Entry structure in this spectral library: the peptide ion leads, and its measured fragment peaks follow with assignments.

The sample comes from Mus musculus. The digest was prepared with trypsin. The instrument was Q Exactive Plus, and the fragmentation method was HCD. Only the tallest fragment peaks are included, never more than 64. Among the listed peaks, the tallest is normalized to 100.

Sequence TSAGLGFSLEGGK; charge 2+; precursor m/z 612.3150
86.10	100	L/I immonium
87.06	7	?
97.44	11	?
97.45	10	?
101.07	13	?
102.06	16	E immonium
104.05	10	?
110.07	54	?
120.08	32	F immonium
129.07	7	?
129.10	46	y1-H2O
130.09	15	y1-NH3
136.08	31	?
143.12	6	?
147.11	22	y1
157.13	11	?
158.09	8	?
159.08	4	?
161.09	10	a2
169.13	6	?
171.08	15	b2-H2O
171.11	11	?
175.12	43	?
185.13	6	?
189.09	8	b2
197.13	6	?
216.10	6	internal SAG
225.10	8	?
226.12	7	?
227.10	7	?
228.13	4	internal GLG
231.12	8	?
233.16	4	?
239.15	8	?
240.10	14	?
242.11	13	b3-H2O
242.15	4	internal AGL
243.14	8	y3-H2O
261.15	11	y3
288.20	6	?
311.17	9	?
325.19	10	?
338.18	6	?
353.18	9	?
359.24	9	?
372.19	6	y4-H2O
432.20	19	?
460.19	13	?
487.30	15	?
590.31	10	y6
595.26	11	?
600.38	30	?
623.25	12	?
705.37	32	?
736.34	4	?
763.44	30	?
788.45	11	?
794.40	28	y8
806.41	10	?
907.47	4	?
935.42	7	?
953.48	14	?
964.50	8	y10
1035.54	8	y11
Conf.: 99%

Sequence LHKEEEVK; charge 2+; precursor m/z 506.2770
70.07	18	?
72.08	18	V immonium
84.05	7	E-H2O immonium
84.08	61	K-NH3 immonium
86.10	27	L/I immonium
86.37	3	?
93.14	3	?
93.35	3	?
97.44	18	?
101.07	13	?
102.06	11	E immonium
110.07	45	H immonium
115.09	12	?
127.09	11	?
128.07	4	?
129.10	67	y1-H2O
130.09	25	y1-NH3
131.08	4	?
147.11	46	y1
150.36	3	?
155.08	6	?
156.73	3	?
166.06	39	?
175.12	20	?
178.13	4	?
185.17	5	?
193.67	3	?
203.64	3	?
203.69	3	?
213.09	3	?
223.16	23	a2
234.12	34	?
234.99	4	?
240.13	5	?
241.08	3	?
246.18	47	y2
251.15	100	b2
266.16	12	internal HK
269.16	5	?
272.17	30	?
287.00	3	?
304.16	4	?
357.21	5	y3-H2O
375.22	5	y3
391.25	3	?
449.74	39	y7(2+)
488.25	5	?
504.27	4	y4
516.23	5	internal KEEE
558.30	4	?
615.30	16	y5-H2O
633.31	25	y5
637.33	3	b5
649.20	4	?
653.29	6	?
744.36	25	?
752.36	7	?
761.41	85	y6
766.37	14	b6
865.43	7	?
Conf.: 99%

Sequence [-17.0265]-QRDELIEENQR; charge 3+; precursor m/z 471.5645
101.07	7	Q immonium
102.06	15	E immonium
110.07	16	?
120.08	21	?
128.11	4	?
129.07	5	?
129.10	34	?
130.09	10	?
136.08	17	?
143.12	5	?
147.11	17	?
157.13	4	?
158.09	3	y1-NH3
169.13	5	?
171.11	5	?
171.15	3	?
173.13	6	?
175.12	22	y1
183.11	4	?
183.15	6	?
185.09	4	?
185.16	11	?
197.13	10	?
199.18	6	?
201.12	5	?
213.09	3	?
213.16	6	?
215.14	5	?
225.12	4	?
226.12	4	?
226.15	11	?
232.14	3	?
241.08	3	?
242.15	5	?
244.17	100	?
272.17	13	?
275.10	4	?
286.15	5	y2-NH3
288.20	4	?
303.18	4	y2
357.25	3	?
358.15	6	?
358.25	4	?
383.17	5	b3
417.22	13	y3
484.22	6	a4
512.21	39	b4
531.29	3	?
546.26	20	y4
597.30	8	a5
599.31	4	?
625.29	48	b5
630.37	5	?
639.31	5	?
657.30	10	y5-H2O
658.28	5	y5-NH3
675.30	41	y5
701.35	3	?
710.38	6	a6
731.37	6	?
738.38	11	b6
747.45	3	?
788.39	3	y6
828.40	3	?
Conf.: 99%